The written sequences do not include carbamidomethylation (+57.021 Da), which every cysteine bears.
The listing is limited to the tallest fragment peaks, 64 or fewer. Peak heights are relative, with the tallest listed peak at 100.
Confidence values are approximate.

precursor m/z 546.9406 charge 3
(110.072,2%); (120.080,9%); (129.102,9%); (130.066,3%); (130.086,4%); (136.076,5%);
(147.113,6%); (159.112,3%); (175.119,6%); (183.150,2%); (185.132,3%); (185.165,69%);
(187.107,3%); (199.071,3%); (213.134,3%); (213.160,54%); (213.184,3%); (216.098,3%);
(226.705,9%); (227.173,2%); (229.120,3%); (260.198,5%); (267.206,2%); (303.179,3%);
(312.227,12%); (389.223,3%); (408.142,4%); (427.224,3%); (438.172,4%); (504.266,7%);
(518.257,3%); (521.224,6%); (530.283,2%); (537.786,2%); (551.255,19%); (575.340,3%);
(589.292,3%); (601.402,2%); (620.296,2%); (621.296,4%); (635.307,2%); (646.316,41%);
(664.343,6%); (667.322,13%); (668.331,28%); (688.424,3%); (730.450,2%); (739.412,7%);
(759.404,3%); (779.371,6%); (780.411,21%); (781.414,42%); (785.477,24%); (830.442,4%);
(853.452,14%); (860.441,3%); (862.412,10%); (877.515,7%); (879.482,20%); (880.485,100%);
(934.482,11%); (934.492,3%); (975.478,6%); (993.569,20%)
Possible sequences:
* HGENIIDTLGAEVDR: 0.99
Theoretical neutral mass: 1637.8009 Da
Bond coverage: 9 of 14
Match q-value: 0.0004
Protein match: Proton-coupled zinc antiporter SLC30A9, mitochondrial (SLC30A9, Q6PML9)
Taxon: Homo sapiens
Measured neutral mass: 1637.800 Da
Stretches of unproven order: H1-N4, E12-D14
Fragment annotation: 110.07 is immonium H | 175.12 is y1+ | 438.17 is b4+ | 518.26 is y4+ | 551.26 is b5+ | 589.29 is y5+ | 646.32 is y6+ | 664.34 is b6+ | 759.40 is y7+ | 779.37 is b7+ | 860.44 is y8+ | 862.41 is b8-H2O+ | 975.48 is y9+

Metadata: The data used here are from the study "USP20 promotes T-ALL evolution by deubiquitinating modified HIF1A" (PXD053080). Sample source (organism): Homo sapiens. Conditions of this sample: material: cell lysate immunoprecipitate; genotype: USP20-Flag overexpression; treatment: anti-Flag (USP20-Flag) pull-down. Peptides were produced with trypsin as the protease. The peptides were measured on Orbitrap Exploris 480. Fragment m/z values are singly charged equivalents where a charge could be assigned, and as recorded otherwise.